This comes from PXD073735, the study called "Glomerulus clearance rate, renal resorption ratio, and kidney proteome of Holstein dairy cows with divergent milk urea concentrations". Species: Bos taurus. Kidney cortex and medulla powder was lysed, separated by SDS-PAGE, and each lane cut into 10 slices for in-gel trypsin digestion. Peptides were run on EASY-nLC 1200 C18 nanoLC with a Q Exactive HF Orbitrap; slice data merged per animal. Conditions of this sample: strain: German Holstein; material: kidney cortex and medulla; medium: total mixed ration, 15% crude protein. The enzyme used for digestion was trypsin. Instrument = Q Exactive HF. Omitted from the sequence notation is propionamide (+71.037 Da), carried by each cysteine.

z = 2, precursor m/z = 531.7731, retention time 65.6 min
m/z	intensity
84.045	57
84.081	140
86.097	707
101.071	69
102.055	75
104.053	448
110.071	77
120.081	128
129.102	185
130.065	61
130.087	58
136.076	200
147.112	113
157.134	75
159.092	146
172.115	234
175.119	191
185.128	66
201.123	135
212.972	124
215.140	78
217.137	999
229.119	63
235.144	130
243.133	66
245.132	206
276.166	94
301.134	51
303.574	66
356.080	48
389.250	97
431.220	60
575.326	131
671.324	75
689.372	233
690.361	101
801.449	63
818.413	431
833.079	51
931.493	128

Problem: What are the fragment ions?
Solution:
y1 +R 175.119
y2 +T 276.166
y3 +I 389.250
y4 +W 575.326
y5 +N 689.372
y6 +E 818.413
y7 +L 931.493
b2 +ML 245.132
a2 217.137
int IT 215.140
int LE 243.133
immonium E-H2O 84.045
immonium L/I 86.097
immonium E 102.055
immonium M 104.053
immonium W 159.092

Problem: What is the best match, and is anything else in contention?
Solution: MLENWITR
How sure: almost certain

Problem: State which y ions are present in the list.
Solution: y1, y2, y3, y4, y5, y6 and y7.

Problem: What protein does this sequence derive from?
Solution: Glutamyl aminopeptidase (ENPEP, Q32LQ0), residues 490 to 497.